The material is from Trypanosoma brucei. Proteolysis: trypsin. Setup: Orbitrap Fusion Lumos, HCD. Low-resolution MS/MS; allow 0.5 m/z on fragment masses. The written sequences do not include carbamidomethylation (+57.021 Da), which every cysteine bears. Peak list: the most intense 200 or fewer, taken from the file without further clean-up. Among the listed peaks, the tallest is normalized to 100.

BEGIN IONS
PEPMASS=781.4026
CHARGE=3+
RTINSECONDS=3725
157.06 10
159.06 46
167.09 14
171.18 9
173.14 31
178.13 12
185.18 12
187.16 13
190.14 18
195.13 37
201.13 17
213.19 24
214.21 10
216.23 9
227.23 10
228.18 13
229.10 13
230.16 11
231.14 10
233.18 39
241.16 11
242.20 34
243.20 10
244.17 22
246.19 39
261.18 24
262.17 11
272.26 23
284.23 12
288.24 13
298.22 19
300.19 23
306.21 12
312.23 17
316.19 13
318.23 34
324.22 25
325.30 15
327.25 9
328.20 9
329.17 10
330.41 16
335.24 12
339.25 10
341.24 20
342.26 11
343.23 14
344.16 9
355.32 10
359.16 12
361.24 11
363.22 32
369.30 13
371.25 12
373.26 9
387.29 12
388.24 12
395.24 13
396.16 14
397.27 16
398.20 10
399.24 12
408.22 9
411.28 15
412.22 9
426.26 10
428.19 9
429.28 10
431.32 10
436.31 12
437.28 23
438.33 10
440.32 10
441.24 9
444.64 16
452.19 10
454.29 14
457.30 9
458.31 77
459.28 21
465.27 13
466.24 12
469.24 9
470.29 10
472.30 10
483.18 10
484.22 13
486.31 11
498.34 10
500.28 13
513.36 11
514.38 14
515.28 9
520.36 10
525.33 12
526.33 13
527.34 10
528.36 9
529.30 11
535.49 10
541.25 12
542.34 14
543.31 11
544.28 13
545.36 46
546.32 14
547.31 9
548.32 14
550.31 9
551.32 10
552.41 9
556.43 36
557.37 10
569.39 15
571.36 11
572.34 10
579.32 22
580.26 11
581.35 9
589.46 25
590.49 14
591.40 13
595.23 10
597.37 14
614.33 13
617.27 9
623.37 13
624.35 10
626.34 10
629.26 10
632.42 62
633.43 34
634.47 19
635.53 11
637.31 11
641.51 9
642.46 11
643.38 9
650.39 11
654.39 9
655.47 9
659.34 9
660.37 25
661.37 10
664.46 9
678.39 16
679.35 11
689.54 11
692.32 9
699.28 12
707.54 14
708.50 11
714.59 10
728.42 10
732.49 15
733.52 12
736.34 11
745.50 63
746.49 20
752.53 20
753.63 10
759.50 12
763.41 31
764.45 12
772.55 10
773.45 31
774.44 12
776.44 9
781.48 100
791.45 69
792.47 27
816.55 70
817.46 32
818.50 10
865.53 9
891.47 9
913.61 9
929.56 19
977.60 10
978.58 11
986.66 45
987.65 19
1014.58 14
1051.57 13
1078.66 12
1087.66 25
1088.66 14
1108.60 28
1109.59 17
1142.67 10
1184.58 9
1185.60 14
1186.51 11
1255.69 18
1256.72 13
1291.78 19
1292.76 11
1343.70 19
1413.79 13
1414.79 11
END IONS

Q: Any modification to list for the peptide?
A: No, none to report.

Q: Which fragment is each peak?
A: [(246.19, "y2 +VK"), (361.24, "y3 +D"), (458.31, "y4 +P"), (545.36, "y5 +S"), (632.42, "y6 +S"), (745.50, "y7 +L"), (816.55, "y8 +A"), (929.56, "y9 +I"), (986.66, "y10 +G"), (1087.66, "y11 +T"), (1291.78, "y13 +GF"), (776.44, "y15 2+ +PY"), (195.13, "b2 +GH"), (363.22, "b4 +PA"), (678.39, "b7 +PMS"), (791.45, "b8 +L"), (1051.57, "b10 +PY"), (1108.60, "b11 +G"), (1255.69, "b12 +F"), (1413.79, "b14 +TG"), (707.54, "b14 2+"), (343.23, "y3-H2O"), (440.32, "y4-H2O"), (614.33, "y6-H2O"), (660.37, "b7-H2O"), (773.45, "b8-H2O"), (763.41, "a8 or b15 2+"), (459.28, "y4 isotope"), (546.32, "y5 isotope"), (633.43, "y6 isotope"), (661.37, "b7-H2O isotope"), (746.49, "y7 isotope"), (774.44, "b8-H2O isotope"), (792.47, "b8 isotope"), (817.46, "y8 isotope"), (987.65, "y10 isotope"), (1088.66, "y11 isotope"), (1109.59, "b11 isotope"), (1256.72, "b12 isotope"), (1292.76, "y13 isotope"), (1414.79, "b14 isotope")]

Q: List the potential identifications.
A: {"GHPAPMSLPYGFTGIALSSPDVK": "99%"}

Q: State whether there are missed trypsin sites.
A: No.

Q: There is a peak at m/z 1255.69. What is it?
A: m/z 1255.69 is labelled b12, which refers to the first 12 residues (GHPAPMSLPYGF), charge 1+.